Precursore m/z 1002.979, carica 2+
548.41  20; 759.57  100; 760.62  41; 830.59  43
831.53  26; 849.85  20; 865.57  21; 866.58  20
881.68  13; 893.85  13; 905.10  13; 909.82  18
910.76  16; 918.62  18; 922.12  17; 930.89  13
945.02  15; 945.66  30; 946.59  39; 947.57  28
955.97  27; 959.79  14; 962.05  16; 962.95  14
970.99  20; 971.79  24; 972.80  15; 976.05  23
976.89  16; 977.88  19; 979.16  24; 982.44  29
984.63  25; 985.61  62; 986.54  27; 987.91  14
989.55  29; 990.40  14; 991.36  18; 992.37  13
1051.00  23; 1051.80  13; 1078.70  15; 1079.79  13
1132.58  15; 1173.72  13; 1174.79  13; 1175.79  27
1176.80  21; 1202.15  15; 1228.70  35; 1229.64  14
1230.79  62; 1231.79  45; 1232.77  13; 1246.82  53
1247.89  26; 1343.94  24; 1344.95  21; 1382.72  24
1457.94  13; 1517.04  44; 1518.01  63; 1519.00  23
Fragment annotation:
mz,ion
548.41,y4
759.57,y6
830.59,y7
945.66,y8
1173.72,y10
1230.79,y11
1343.94,y12
959.79,y18²⁺
1175.79,b12
1246.82,b13
1457.94,b15
1228.70,b13-H2O
760.62,y6 isotope
831.53,y7 isotope
1176.80,b12 isotope
1229.64,b13-H2O isotope
1231.79,y11 isotope
1247.89,b13 isotope
1344.95,y12 isotope
Match: SSSSIAELGDLDAPNPEFR
Assignment confidence: almost certain
Other possibilities: none found
Modifications: none; Intensity explained: 39%; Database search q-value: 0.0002; Organism: Selaginella moellendorffii; Precursor neutral mass: 2003.943 Da

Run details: Sample source (organism): Selaginella moellendorffii. Conditions of this sample: run type: fraction series; material: green tissue; extract: native protein extract, size exclusion chromatography; fraction: SEC fraction 05. Proteins were digested with trypsin. Instrument for these spectra: Orbitrap Fusion Lumos. Fragment m/z values are accurate only to about 0.5.